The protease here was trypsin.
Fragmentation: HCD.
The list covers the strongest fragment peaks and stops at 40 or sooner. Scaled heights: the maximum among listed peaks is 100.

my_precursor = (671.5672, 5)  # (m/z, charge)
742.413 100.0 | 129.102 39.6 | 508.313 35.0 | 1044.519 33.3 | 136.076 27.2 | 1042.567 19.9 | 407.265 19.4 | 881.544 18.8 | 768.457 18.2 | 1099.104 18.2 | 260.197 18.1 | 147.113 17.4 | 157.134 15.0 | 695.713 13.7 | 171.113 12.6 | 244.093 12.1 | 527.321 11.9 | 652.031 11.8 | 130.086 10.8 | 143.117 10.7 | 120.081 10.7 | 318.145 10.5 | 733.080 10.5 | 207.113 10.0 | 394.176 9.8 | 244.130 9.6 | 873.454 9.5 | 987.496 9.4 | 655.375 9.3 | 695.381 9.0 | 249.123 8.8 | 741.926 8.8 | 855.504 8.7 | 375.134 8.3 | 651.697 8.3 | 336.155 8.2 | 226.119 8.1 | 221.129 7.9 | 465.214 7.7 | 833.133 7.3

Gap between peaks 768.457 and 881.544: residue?
Observed difference: 113.087. Matching residue: leucine or isoleucine (L/I). Residue mass: 113.084.

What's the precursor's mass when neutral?
Applying (m/z − 1.00728) × 5 yields 3352.800 Da.

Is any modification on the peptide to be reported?
No modifications to list.

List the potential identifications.
1. VADKIQLIKNMLDKVNEMIIGGGMAYTFLK, 0.99

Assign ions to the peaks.
y1 +K 147.11, y2 +L 260.20, y3 +F 407.27, y4 +T 508.31, y6 +AY 742.41, y7 +M 873.45, y9 +GG 987.50, y10 +G 1044.52, b2 +VA 171.11, b5 +DKI 527.32, b6 +Q 655.38, b7 +L 768.46, b8 +I 881.54, b13 2+ 741.93, b15 2+ +KV 855.50, b17 3+ +NE 651.70, b18 2+ +M 1042.57, b18 3+ 695.38, b19 2+ +I 1099.10, b19 3+ 733.08, y1-H2O 129.10, y1-NH3 130.09, a2 143.12, internal TF-CO 221.13, internal NE 244.09, internal DK 244.13, internal TF 249.12, internal AYT-H2O 318.15, internal AYT 336.16, internal NEM 375.13, imm F 120.08, imm Y 136.08, b17 3+ isotope 652.03, b18 3+ isotope 695.71

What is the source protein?
Phosphoglycerate kinase 2 (PGK2, P07205), residues 217 to 246.